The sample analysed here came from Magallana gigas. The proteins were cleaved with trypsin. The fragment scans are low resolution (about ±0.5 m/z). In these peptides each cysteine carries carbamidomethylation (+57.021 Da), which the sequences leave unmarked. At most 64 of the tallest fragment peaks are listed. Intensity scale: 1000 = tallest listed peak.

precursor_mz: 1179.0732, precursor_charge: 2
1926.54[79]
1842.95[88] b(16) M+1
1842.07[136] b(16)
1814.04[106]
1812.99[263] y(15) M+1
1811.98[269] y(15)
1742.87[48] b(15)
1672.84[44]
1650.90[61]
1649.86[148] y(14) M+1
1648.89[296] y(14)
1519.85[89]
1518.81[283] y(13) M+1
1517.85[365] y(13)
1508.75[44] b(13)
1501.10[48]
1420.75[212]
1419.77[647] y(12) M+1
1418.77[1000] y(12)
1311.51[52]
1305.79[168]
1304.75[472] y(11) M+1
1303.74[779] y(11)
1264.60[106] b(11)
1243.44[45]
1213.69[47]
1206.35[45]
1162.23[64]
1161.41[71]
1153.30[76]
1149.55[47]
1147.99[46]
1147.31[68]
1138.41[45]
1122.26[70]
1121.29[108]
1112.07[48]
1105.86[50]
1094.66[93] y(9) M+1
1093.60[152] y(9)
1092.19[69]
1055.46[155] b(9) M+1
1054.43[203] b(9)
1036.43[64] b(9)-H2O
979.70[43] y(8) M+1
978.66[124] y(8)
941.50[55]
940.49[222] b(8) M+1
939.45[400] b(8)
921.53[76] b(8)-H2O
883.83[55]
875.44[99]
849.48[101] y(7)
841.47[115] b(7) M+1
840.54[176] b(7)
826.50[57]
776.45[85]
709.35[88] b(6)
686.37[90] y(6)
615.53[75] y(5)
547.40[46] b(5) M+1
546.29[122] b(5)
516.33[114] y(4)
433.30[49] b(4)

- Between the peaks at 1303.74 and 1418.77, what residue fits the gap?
  The spacing comes out at 115.03. That corresponds to aspartate (D), residue mass 115.03.

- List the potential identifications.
  GM[Oxidation]EVIYMVDPIDEYAVQQLK
How sure: confident, 99%

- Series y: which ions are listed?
  y4, y5, y6, y7, y8, y9, y11, y12, y13, y14 and y15.

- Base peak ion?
  At m/z 1418.77: y(12), corresponding to the last 12 residues (DPIDEYAVQQLK), charge 1+.